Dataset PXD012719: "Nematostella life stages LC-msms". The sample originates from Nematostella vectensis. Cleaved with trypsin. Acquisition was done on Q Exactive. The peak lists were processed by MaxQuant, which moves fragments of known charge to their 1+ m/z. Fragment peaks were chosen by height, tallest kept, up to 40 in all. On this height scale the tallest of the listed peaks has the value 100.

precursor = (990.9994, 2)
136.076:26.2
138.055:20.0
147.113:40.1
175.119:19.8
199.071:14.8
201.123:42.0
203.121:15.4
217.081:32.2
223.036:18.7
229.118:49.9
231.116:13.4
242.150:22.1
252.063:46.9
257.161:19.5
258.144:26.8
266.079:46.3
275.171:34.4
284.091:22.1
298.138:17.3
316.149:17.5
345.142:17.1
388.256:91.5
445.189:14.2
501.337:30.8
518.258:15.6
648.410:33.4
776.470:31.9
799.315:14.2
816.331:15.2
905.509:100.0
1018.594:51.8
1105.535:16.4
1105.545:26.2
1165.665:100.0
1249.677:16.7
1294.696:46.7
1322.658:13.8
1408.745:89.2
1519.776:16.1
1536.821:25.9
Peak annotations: 147.113 y1 +K; 275.171 y2 +Q; 388.256 y3 +L; 501.337 y4 +I; 648.410 y5 +F; 776.470 y6 +Q; 905.509 y7 +E; 1018.594 y8 +I; 1165.665 y9 +F; 1294.696 y10 +E; 1408.745 y11 +N; 1536.821 y12 +Q; 229.118 b2 +VE; 316.149 b3 +S; 445.189 b4 +E; 816.331 b7 +QNE; 257.161 y2-18; 258.144 y2-17; 1519.776 y12-17; 298.138 b3-18; 799.315 b7-17; 201.123 a2; 199.071 int(ES-18); 217.081 int(ES); 242.150 int(LQ); 345.142 int(SEQ); 518.258 int(FIEQ)
Top hit: VESEQNEFIEQFILQK
Estimated probability: 99%
Also possible: none
Modifications: none | Chemical formula: C89H137N21O30 | Precursor mass error: +0.1 ppm | Backbone bonds with an ion: 14 of 15 | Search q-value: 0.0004 | From protein: Intraflagellar transport protein 20 homolog (NEMVEDRAFT_v1g244762, A7SER9) | Taxon: Nematostella vectensis | Residues whose order the peaks leave open: V1-E2